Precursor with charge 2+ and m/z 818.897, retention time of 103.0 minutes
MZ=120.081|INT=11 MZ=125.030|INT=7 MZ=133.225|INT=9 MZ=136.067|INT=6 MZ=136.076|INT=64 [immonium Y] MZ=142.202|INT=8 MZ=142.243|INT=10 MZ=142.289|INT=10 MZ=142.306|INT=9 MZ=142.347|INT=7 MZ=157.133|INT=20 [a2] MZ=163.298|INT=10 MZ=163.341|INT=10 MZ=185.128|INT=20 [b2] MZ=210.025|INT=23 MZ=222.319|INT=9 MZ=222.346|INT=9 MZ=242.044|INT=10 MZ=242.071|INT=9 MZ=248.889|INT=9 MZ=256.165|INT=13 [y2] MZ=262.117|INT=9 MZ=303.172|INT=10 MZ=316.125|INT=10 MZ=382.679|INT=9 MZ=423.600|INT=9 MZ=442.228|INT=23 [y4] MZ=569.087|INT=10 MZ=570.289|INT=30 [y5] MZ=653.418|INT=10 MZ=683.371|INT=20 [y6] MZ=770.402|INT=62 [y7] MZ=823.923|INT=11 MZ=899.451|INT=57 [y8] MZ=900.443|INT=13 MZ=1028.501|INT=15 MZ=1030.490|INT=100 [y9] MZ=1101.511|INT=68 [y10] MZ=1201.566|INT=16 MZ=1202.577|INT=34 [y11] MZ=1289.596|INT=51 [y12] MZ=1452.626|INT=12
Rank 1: ALYSTAMESIQGEAR[Label:13C(6)15N(4)]
Probability: 99%
Calculated monoisotopic mass: 1635.7802 Da
Share of listed intensity explained: 65%
Bonds covered: 11 of 14
Precursor neutral mass: 1635.779 Da
Order taken from the database: A1-L2, G12-E13, A14-R15

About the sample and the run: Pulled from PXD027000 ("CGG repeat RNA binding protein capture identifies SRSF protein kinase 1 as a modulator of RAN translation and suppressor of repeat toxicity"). The sample was obtained from Homo sapiens. The sample: strain: HEK293T; material: cells; extract: FLAG pull-down of PP7-tagged RNA. Enzyme used for proteolysis: trypsin. Instrument: Orbitrap Fusion; fragmentation: HCD.